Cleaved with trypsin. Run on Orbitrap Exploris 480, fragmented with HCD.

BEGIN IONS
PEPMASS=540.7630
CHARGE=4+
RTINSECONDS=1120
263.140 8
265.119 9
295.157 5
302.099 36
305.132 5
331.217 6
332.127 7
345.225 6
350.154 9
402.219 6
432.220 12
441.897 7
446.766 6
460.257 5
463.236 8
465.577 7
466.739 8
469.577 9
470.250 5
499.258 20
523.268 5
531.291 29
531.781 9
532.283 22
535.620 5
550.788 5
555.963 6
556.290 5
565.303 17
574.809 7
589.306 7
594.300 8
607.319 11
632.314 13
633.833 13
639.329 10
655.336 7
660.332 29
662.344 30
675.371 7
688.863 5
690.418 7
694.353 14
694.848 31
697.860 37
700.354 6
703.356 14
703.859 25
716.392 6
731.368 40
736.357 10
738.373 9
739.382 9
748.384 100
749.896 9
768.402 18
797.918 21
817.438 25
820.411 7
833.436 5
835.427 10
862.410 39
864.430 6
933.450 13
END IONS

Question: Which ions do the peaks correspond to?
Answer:
m/z 331.217: y2 +RR
m/z 589.306: y4 +EE
m/z 295.157: y4^2+
m/z 565.303: y10^2+
m/z 633.833: y11^2+ +H
m/z 662.344: y12^2+ +G
m/z 441.897: y12^3+
m/z 697.860: y13^2+ +A
m/z 465.577: y13^3+
m/z 748.384: y14^2+ +T
m/z 499.258: y14^3+
m/z 797.918: y15^2+ +V
m/z 532.283: y15^3+
m/z 833.436: y16^2+ +A
m/z 555.963: y16^3+
m/z 594.300: y17^3+ +D
m/z 265.119: b2 +TY
m/z 688.863: y13-H2O^2+
m/z 739.382: y14-H2O^2+
m/z 302.099: internal DDA

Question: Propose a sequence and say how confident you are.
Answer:
1. TYDDAVTAGHGAALLDEERR, 0.99

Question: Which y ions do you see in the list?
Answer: y2, y4, y10, y11, y12, y13, y14, y15, y16 and y17.

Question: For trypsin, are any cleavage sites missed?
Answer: The number of missed sites is 1: after R19.